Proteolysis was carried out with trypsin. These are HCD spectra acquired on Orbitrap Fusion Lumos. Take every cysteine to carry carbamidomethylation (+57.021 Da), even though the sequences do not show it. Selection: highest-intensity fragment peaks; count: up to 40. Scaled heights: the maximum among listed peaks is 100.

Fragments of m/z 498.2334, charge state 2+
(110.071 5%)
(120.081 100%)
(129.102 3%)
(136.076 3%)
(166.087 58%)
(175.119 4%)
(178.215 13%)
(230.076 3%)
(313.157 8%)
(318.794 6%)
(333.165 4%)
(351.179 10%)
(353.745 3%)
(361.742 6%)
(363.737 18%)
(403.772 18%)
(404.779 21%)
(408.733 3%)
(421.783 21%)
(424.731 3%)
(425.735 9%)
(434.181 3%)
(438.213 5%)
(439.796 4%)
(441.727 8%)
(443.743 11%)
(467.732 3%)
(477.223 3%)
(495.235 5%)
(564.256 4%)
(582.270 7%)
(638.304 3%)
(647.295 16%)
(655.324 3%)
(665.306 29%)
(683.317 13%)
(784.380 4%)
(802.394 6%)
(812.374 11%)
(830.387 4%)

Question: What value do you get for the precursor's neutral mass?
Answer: A neutral mass of 994.452 Da follows from (m/z − 1.00728) × 2.

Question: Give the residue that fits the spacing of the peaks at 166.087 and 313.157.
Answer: For a gap of 147.070, the match is phenylalanine (F), with residue mass 147.068.

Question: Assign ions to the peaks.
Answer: y1 +F at 166.087 | y2 +F at 313.157 | b3 +NVH at 351.179 | b4 +S at 438.213 | b5 +G at 495.235 | b6 +S at 582.270 | b7 +T at 683.317 | b8 +F at 830.387 | b5-H2O at 477.223 | b6-H2O at 564.256 | b7-H2O at 665.306 | b8-H2O at 812.374 | a7 at 655.324 | a8 at 802.394 | Imm-H at 110.071 | Imm-F at 120.081

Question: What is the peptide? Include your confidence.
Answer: {"NVHSGSTFF": "99%"}

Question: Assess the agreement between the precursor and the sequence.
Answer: theoretical_mz=498.2327; error=+1.4 ppm.

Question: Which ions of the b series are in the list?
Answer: b3, b4, b5, b6, b7 and b8.

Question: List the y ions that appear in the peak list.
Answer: y1 and y2.

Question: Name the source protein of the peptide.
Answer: Inter-alpha-trypsin inhibitor heavy chain 4 (ITIH4, F7GAG4), residues 617 to 625 (shared; other genes: 1).